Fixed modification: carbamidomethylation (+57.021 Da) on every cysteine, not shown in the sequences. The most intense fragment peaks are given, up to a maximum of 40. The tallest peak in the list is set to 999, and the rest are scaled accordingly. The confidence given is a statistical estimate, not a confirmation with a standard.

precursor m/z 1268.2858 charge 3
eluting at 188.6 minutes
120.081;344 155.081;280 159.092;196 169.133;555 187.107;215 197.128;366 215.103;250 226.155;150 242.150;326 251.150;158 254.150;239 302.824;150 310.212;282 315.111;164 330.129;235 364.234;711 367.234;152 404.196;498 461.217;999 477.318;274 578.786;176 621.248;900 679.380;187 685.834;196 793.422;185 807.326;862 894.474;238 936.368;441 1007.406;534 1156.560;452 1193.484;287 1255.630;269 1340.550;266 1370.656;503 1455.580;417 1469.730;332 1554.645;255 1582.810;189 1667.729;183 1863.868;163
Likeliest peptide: ILHLSDNTFDVDVLQATGPVLVDFWAEWCGPCK
How sure: 0.99
Modified residues: only the fixed ones; Molecular formula: C173H256N42O51S2; Mass error: +4.9 ppm; Matched intensity: 98%; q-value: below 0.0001; Protein: Thioredoxin (trxA, B4F1V4); Stretches of unproven order: I1-H3, S5-D6, F9-D10, Q15-G18, P19-V20, P31-K33
Peak annotations: y3 at 404.196, y4 at 461.217, y5 at 621.248, y6 at 807.326, y7 at 936.368, y8 at 1007.406, y9 at 1193.484, y10 at 1340.550, y11 at 1455.580, y12 at 1554.645, y13 at 1667.729, y15 at 1863.868, b3 at 364.234, b4 at 477.318, b6 at 679.380, b7 at 793.422, b8 at 894.474, b10 at 1156.560, b10++ at 578.786, b11 at 1255.630, b12 at 1370.656, b12++ at 685.834, b13 at 1469.730, b14 at 1582.810, internal GP at 155.081, internal PV-CO at 169.133, internal DV-CO at 187.107, internal PV at 197.128, internal DV at 215.103, internal LQ at 242.150, internal LH at 251.150, internal GPV at 254.150, internal PVL at 310.212, internal CGP at 315.111, internal DVD at 330.129, internal GPVL at 367.234, imm. F at 120.081, imm. W at 159.092

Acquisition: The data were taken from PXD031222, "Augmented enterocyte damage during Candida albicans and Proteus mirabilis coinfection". Species in the dataset: Candida albicans and Proteus mirabilis HI4320. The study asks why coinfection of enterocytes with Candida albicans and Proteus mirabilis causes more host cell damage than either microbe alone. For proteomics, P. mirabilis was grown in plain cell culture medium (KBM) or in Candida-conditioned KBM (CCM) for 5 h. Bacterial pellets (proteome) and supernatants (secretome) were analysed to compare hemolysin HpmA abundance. Experimental condition: strain: HI4320; medium: KBM cell culture medium; treatment: none (unconditioned medium); time: 5 h. Enzymatic digestion was performed using trypsin. Measured on Q Exactive HF.